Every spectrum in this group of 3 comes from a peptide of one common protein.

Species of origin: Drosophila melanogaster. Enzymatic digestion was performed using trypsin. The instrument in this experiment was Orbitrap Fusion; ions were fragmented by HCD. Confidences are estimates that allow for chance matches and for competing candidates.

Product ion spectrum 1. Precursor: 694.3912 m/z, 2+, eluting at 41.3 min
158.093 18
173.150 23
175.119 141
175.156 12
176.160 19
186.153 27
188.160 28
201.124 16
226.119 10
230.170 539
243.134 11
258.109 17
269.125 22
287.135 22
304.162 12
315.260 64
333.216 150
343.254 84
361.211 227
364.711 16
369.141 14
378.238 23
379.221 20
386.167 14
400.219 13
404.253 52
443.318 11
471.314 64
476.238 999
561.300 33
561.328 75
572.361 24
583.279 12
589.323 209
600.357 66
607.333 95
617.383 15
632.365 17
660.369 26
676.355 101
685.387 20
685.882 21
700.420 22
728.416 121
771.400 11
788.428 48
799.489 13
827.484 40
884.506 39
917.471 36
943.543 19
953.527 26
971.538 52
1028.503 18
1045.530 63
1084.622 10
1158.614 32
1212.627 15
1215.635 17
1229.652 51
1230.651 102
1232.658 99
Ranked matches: {"(tmt)-LQEQVGSLER": "confident, 99%"}
Matched peaks:
| m/z | ion |
|---|---|
| 175.12 | y1 +R |
| 304.16 | y2 +E |
| 561.30 | y5 +GSL |
| 660.37 | y6 +V |
| 788.43 | y7 +Q |
| 917.47 | y8 +E |
| 1045.53 | y9 +Q |
| 343.25 | b1 +(tmt)-L |
| 471.31 | b2 +Q |
| 600.36 | b3 +E |
| 728.42 | b4 +Q |
| 827.48 | b5 +V |
| 884.51 | b6 +G |
| 971.54 | b7 +S |
| 1084.62 | b8 +L |
| 158.09 | y1-NH3 |
| 287.14 | y2-NH3 |
| 400.22 | y3-NH3 |
| 771.40 | y7-NH3 |
| 1028.50 | y9-NH3 |
| 953.53 | b7-H2O |
| 315.26 | a1 |
| 443.32 | a2 |
| 572.36 | a3 |
| 700.42 | a4 |
| 799.49 | a5 |
| 943.54 | a7 |
| 685.39 | prec-H2O^2 |
| 685.88 | prec-NH3^2 |
| 386.17 | internal-QEQ |
| 230.17 | whole tag |

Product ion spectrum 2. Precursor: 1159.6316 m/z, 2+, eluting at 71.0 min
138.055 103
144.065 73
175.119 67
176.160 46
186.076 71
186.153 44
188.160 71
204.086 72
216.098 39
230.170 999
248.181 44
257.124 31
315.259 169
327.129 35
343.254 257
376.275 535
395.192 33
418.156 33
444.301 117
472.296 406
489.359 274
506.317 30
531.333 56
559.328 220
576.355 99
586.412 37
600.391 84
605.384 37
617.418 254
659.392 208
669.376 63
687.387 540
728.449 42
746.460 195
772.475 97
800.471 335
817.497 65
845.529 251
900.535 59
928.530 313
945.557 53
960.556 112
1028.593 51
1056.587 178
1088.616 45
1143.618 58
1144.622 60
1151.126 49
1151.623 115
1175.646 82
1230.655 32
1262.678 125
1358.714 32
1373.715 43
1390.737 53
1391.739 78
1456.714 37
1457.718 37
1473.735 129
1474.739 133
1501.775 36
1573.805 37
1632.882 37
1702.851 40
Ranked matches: {"(tmt)-LESQLQQSSQDVEQLK(tmt)": "confident, 99%"}
Matched peaks:
| m/z | ion |
|---|---|
| 376.28 | y1 +K(tmt) |
| 489.36 | y2 +L |
| 617.42 | y3 +Q |
| 746.46 | y4 +E |
| 845.53 | y5 +V |
| 960.56 | y6 +D |
| 1088.62 | y7 +Q |
| 1175.65 | y8 +S |
| 1262.68 | y9 +S |
| 1390.74 | y10 +Q |
| 343.25 | b1 +(tmt)-L |
| 472.30 | b2 +E |
| 559.33 | b3 +S |
| 687.39 | b4 +Q |
| 800.47 | b5 +L |
| 928.53 | b6 +Q |
| 1056.59 | b7 +Q |
| 1143.62 | b8 +S |
| 1230.66 | b9 +S |
| 1358.71 | b10 +Q |
| 1473.74 | b11 +D |
| 600.39 | y3-NH3 |
| 728.45 | y4-H2O |
| 1373.72 | y10-NH3 |
| 1501.78 | y11-NH3 |
| 669.38 | b4-H2O |
| 1456.71 | b11-NH3 |
| 315.26 | a1 |
| 444.30 | a2 |
| 531.33 | a3 |
| 659.39 | a4 |
| 772.48 | a5 |
| 900.54 | a6 |
| 1028.59 | a7 |
| 1151.13 | prec-NH3^2 |
| 216.10 | internal-SQ |
| 257.12 | internal-QQ |
| 418.16 | internal-SSQD |
| 230.17 | whole tag |
| 1144.62 | b8+i |
| 1151.62 | prec-NH3^2+i |
| 1391.74 | y10+i |
| 1457.72 | b11-NH3+i |
| 1474.74 | b11+i |

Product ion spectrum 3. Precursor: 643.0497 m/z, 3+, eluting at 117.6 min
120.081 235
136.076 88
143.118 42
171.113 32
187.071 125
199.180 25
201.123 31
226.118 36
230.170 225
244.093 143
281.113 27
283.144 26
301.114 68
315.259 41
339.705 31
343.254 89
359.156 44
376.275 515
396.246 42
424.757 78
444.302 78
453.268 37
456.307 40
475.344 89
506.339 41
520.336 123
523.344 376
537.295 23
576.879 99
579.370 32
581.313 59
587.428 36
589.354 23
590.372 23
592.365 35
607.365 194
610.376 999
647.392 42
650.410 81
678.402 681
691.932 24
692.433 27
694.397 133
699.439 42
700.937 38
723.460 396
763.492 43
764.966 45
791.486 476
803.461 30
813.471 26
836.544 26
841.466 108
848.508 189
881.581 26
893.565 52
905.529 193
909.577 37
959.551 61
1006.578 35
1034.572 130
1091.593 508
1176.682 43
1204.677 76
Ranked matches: {"(tmt)-ITYAIGGEGLISFK(tmt)": "confident, 99%"}
Matched peaks:
| m/z | ion |
|---|---|
| 376.28 | y1 +K(tmt) |
| 523.34 | y2 +F |
| 610.38 | y3 +S |
| 723.46 | y4 +I |
| 836.54 | y5 +L |
| 893.57 | y6 +G |
| 343.25 | b1 +(tmt)-I |
| 444.30 | b2 +T |
| 607.37 | b3 +Y |
| 678.40 | b4 +A |
| 791.49 | b5 +I |
| 848.51 | b6 +G |
| 905.53 | b7 +G |
| 1034.57 | b8 +E |
| 1091.59 | b9 +G |
| 1204.68 | b10 +L |
| 592.37 | y3-H2O |
| 589.35 | b3-H2O |
| 315.26 | a1 |
| 579.37 | a3 |
| 650.41 | a4 |
| 763.49 | a5 |
| 1006.58 | a8 |
| 1176.68 | a10 |
| 143.12 | internal-IG-CO |
| 171.11 | internal-IG |
| 187.07 | internal-GE |
| 201.12 | internal-IS |
| 244.09 | internal-GGE |
| 301.11 | internal-GGEG |
| 120.08 | immonium F |
| 136.08 | immonium Y |
| 230.17 | whole tag |

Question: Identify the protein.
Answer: Transport and Golgi organization protein 1 (Tango1, Q9VMA7).

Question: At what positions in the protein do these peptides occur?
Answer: ITYAIGGEGLISFK (59-72), LQEQVGSLER (889-898), LESQLQQSSQDVEQLK (1103-1118).

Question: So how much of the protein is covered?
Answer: The sequence coverage is 40 of 1430 residues, equal to 3%.